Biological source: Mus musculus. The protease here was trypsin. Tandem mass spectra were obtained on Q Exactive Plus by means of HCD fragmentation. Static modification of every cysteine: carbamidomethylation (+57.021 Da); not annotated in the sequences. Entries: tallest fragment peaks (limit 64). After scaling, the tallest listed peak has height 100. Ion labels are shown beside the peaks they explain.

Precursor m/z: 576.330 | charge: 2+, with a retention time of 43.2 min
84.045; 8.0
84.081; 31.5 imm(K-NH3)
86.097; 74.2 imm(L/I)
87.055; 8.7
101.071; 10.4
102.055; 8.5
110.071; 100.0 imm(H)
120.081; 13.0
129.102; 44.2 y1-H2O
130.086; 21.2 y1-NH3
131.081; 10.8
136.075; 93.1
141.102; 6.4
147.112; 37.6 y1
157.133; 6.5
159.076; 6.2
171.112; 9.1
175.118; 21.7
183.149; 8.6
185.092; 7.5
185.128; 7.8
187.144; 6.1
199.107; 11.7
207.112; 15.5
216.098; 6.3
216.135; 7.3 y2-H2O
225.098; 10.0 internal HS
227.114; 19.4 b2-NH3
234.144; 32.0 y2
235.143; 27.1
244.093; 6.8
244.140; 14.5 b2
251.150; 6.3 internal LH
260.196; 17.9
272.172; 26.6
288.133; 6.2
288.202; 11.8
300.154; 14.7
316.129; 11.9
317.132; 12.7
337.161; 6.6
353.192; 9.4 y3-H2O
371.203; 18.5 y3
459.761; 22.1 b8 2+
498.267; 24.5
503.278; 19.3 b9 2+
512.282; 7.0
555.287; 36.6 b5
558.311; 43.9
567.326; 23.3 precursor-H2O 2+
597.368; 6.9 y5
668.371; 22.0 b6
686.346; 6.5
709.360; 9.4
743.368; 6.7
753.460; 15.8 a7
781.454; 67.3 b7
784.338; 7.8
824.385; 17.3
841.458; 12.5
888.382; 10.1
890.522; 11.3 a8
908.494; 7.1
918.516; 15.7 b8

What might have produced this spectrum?
SRPVDILHSK
Match confidence: confident, 99%

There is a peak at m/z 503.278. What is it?
It is b9 2+ at m/z 503.278: the first 9 residues (SRPVDILHS), charge 2+.

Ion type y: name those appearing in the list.
y1, y2, y3 and y5.

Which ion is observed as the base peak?
mz=110.071; ion=imm(H); description=the immonium ion of histidine

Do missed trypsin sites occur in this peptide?
Zero.